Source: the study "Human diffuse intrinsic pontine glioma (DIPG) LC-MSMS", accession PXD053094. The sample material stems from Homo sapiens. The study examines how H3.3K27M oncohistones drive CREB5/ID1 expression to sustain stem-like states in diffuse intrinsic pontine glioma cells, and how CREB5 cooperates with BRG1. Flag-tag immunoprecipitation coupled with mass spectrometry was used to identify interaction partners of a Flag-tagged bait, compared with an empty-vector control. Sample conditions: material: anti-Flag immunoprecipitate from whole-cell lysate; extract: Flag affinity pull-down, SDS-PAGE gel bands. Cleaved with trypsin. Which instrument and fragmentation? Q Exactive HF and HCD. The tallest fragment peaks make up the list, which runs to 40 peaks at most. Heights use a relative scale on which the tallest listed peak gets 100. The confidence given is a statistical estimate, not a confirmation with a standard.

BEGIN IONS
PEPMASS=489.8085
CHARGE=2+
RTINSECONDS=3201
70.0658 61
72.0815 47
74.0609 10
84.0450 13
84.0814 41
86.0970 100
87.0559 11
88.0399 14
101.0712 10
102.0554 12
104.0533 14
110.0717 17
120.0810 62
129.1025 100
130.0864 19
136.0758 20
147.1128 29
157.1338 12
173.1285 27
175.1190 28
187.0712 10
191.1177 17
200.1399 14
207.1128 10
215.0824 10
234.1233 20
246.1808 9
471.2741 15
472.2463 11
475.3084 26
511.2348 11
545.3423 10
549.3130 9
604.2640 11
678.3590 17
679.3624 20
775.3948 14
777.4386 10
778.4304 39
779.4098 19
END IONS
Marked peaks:
147.11  y1+
246.18  y2+
129.10  y1-H2O+
130.09  y1-NH3+
157.13  a2+
72.08  V immonium
84.08  K-NH3 immonium
86.10  L/I immonium
87.06  N immonium
110.07  H immonium
Putative IDs:
#1 ALAHNLLVK, probability 0.60
Precursor neutral mass: 977.602 Da